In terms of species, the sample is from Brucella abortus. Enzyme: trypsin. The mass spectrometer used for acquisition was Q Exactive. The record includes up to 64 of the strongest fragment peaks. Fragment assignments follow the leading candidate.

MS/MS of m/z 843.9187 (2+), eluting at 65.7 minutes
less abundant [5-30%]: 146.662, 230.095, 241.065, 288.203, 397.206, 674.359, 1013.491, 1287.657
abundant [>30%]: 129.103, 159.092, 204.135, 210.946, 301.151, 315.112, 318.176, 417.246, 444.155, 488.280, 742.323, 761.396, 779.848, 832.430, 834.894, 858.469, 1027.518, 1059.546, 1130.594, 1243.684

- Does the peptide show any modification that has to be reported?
  Yes. Present: carbamidomethylation on C1.

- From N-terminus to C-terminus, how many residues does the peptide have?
  Its length is 16 residues.

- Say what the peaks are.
  y1-H2O: 129.103
imm(W): 159.092
y2: 204.135
a2: 230.095
y3-NH3: 301.151
b3: 315.112
y3: 318.176
int(PGEL): 397.206
y4: 417.246
b4: 444.155
y5: 488.280
y6: 674.359
b7: 742.323
y7: 761.396
y8: 832.430
b10: 1013.491
y10: 1059.546
y11: 1130.594
y12: 1243.684

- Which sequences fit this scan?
  C(cam)PGELANLASWAVNGK
Certainty: firm